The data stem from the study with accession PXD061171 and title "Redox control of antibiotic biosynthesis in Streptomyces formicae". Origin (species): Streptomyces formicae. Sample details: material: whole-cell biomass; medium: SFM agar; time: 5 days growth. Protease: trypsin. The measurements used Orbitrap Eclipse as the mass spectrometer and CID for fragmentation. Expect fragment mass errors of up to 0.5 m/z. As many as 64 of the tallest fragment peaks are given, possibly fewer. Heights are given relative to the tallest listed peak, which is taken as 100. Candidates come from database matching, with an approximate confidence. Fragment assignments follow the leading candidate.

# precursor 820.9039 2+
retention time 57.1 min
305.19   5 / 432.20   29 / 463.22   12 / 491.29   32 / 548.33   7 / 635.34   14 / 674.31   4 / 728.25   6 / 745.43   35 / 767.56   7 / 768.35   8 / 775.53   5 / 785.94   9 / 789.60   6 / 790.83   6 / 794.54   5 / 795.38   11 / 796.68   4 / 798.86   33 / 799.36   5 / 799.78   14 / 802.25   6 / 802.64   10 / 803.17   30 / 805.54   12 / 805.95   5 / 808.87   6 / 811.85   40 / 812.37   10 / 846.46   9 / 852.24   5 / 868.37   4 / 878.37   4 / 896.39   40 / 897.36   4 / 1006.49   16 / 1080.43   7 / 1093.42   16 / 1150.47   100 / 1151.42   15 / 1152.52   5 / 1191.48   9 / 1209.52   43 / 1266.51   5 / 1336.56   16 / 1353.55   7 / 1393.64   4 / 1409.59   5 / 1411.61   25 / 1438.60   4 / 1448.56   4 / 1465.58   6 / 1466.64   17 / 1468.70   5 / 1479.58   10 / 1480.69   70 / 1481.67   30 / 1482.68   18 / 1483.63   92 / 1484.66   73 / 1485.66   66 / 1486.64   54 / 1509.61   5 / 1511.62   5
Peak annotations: y4 = 432.20, y7 = 745.43, y8 = 846.46, y9 = 1006.49, y10 = 1093.42, y11 = 1150.47, b1 = 491.29, b2 = 548.33, b3 = 635.34, b4 = 795.38, b5 = 896.39, b7 = 1080.43, b8 = 1209.52, b9 = 1266.51, b10 = 1353.55, b11 = 1466.64, y7-NH3 = 728.25, b5-H2O = 878.37, b8-H2O = 1191.48, b10-NH3 = 1336.56, b11-H2O = 1448.56, a1 = 463.22, a5 = 868.37, a11 = 1438.60, prec-H2O++ = 811.85, b5 13C = 897.36, y11 13C = 1151.42
Proposed peptide: (+304.21)-WGSC(+57.02)TPSEGSIR
Probability: 99%
Mods: a TMTpro tag on the N-terminus and carbamidomethylation on C4
Chemical formula: C63[13C]7H110N18[15N]2O23S
Mass error: -1.0 ppm
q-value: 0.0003
Source protein: Putative metal-dependent hydrolase (KY5_5315, A0A291QFU6)
Location: 62-73
Order not shown by the fragments: P6-S7